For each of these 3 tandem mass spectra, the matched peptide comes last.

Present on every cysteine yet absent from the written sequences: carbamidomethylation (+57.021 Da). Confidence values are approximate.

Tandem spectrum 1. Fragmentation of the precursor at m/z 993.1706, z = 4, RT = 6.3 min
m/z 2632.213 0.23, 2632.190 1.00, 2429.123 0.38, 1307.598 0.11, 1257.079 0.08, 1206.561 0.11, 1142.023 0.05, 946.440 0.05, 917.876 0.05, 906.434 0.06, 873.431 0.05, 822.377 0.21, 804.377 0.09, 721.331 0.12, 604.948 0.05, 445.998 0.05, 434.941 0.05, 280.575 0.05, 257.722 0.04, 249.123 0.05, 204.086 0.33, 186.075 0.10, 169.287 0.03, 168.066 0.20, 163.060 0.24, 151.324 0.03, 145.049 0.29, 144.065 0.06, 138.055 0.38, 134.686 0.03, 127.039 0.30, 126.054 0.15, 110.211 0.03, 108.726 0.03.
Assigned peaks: 946.44 (y8) | 804.38 (y14²⁺) | 249.12 (b2) | 721.33 (b6) | 822.38 (b7) | 1142.02 (b20²⁺) | 138.06 (ox HexNAc fragment) | 144.07 (ox HexNAc fragment) | 168.07 (ox HexNAc-2H2O) | 186.08 (ox HexNAc-H2O) | 204.09 (ox HexNAc) | 2429.12 (Y0) | 2632.21 (Y1)
First choice: FTFTSHTPGEHQICLHSN(HexNAc2Hex7)STK, very likely
Modifications: an N-glycan of composition HexNAc2Hex7 on N18
Share of listed intensity explained: 44%

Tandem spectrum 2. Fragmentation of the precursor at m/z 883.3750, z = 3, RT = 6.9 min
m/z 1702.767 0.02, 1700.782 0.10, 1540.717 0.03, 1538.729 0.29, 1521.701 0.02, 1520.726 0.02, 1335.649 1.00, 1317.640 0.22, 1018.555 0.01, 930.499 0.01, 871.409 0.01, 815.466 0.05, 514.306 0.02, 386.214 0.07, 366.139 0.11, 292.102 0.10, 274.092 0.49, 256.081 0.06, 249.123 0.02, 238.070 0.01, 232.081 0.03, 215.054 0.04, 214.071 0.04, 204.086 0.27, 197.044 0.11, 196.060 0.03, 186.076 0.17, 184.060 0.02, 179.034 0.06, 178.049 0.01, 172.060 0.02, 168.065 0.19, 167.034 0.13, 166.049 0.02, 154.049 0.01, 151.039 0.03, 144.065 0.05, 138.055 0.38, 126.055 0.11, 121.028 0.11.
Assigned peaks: 386.21 (y3) | 514.31 (y4) | 815.47 (y7) | 930.50 (y8) | 249.12 (a2) | 138.06 (ox HexNAc fragment) | 144.07 (ox HexNAc fragment) | 168.07 (ox HexNAc-2H2O) | 186.08 (ox HexNAc-H2O) | 204.09 (ox HexNAc) | 274.09 (ox NeuAc-H2O) | 292.10 (ox NeuAc) | 366.14 (ox HexHexNAc) | 1335.65 (Y0) | 1538.73 (Y1)
First choice: EFEDSTLKPNR with O-linked sugar of composition HexNAc2Hex2NeuAc2 (+1312.455 Da) (unlocalised), very likely

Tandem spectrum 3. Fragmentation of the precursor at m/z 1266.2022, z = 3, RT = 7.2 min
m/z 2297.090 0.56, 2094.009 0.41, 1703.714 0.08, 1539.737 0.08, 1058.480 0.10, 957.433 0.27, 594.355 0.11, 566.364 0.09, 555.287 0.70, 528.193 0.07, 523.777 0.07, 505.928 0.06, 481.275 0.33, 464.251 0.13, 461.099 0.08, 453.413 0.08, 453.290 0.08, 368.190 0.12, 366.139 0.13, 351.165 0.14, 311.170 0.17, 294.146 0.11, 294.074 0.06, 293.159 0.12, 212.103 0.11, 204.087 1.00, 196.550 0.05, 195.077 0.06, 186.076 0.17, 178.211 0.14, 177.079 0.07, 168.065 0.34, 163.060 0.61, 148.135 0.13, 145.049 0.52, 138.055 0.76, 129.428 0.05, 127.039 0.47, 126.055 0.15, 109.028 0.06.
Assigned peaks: 555.29 (y5) | 957.43 (y9) | 1058.48 (y10) | 212.10 (b2) | 311.17 (b3) | 368.19 (b4) | 481.28 (b5) | 594.36 (b6) | 1539.74 (b16) | 195.08 (b2-NH3) | 293.16 (b3-H2O) | 294.15 (b3-NH3) | 351.17 (b4-NH3) | 464.25 (b5-NH3) | 566.36 (a6) | 138.06 (ox HexNAc fragment) | 168.07 (ox HexNAc-2H2O) | 186.08 (ox HexNAc-H2O) | 204.09 (ox HexNAc) | 366.14 (ox HexHexNAc) | 528.19 (ox Hex2HexNAc) | 2094.01 (Y0) | 2297.09 (Y1)
First choice: NPVGLIGAEN(HexNAc2Hex8)ATGETDPSHSK, very likely
Modifications: an N-glycan of composition HexNAc2Hex8 on N10
Share of listed intensity explained: 69%

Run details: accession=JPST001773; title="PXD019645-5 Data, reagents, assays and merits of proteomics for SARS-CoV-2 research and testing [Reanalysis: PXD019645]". Digestion: trypsin. Instrument = Orbitrap Fusion Lumos.